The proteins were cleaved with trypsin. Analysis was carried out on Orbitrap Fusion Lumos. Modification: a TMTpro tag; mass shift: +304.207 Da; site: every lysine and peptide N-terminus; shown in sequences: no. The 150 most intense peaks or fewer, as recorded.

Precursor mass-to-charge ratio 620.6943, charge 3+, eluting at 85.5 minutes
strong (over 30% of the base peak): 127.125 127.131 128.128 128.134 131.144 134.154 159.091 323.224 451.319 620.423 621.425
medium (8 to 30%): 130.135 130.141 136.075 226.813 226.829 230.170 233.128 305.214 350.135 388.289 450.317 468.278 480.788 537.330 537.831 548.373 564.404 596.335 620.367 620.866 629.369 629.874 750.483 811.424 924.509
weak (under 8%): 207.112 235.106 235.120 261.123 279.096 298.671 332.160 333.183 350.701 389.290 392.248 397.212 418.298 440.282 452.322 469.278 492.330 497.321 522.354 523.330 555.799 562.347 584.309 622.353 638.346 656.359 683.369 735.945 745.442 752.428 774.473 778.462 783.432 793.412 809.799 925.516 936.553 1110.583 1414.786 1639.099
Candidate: YQSQLWWIK, 99%
PTMs: only the fixed ones | Molecular formula: C78[13C]14H136N16[15N]4O20 | Backbone bonds with an ion: 8 of 8 | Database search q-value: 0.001 | Observed mass: 1859.061 Da | Stretches of unproven order: none
Ion assignments: {"127.13": "reporter", "127.13": "reporter", "128.13": "reporter", "128.13": "reporter", "130.14": "reporter", "130.14": "reporter", "131.14": "reporter", "134.15": "reporter", "136.08": "imm. Y", "159.09": "imm. W", "305.21": "intact tag", "440.28": "a1", "451.32": "y1", "452.32": "y1 isotope", "468.28": "b1", "469.28": "b1 isotope", "564.40": "y2", "596.34": "b2", "683.37": "b3", "750.48": "y3", "783.43": "a4", "793.41": "b4-H2O", "811.42": "b4", "924.51": "b5", "925.52": "b5 isotope", "936.55": "y4", "1110.58": "b6"}